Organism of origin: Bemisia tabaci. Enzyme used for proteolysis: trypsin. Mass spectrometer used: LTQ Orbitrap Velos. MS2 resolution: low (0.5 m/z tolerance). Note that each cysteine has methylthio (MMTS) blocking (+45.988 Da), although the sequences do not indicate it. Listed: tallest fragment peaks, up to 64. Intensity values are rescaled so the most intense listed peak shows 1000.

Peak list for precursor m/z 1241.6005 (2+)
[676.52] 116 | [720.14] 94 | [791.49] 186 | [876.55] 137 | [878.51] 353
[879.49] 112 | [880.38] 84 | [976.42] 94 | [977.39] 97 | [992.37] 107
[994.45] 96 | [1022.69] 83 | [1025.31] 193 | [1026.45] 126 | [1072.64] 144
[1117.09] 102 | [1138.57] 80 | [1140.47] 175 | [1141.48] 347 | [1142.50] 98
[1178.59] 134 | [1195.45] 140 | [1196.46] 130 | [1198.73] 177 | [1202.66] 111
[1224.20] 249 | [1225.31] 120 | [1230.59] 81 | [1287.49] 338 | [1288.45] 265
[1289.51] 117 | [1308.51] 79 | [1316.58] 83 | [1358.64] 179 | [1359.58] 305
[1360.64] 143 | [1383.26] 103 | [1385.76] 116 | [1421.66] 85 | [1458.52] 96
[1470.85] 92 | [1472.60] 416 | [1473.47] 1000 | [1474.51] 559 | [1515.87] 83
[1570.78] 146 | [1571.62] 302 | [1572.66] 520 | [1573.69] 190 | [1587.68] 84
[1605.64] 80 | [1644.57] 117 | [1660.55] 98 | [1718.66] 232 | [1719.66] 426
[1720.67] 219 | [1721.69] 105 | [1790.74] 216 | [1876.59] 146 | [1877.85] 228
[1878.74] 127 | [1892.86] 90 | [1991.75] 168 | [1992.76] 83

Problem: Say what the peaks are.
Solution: 720.14 (y(6)), 791.49 (y(7)), 878.51 (y(8)), 879.49 (y(8) M+1), 992.37 (b(10)-H2O), 1025.31 (y(9)), 1026.45 (y(9) M+1), 1140.47 (y(10)), 1195.45 (b(12)), 1196.46 (b(12) M+1), 1287.49 (y(11)), 1288.45 (y(11) M+1), 1358.64 (y(12)), 1472.60 (y(13)), 1571.62 (y(14)), 1587.68 (b(15)-NH3), 1718.66 (y(15)), 1876.59 (y(17))

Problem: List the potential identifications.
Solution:
  SYAGINSAFVNAFDFSAQFLGQK 0.99

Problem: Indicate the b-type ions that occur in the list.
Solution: b12.

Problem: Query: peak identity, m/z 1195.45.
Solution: At m/z 1195.45 the ion is b(12), which denotes the first 12 residues (SYAGINSAFVNA), charge 1+.

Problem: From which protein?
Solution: Vitellogenin (BEMITA_LOCUS684, A0A9N9ZZN6), residues 1543 to 1565 (other genes whose proteins hold it: 3).

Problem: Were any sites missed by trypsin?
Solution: Count: 0.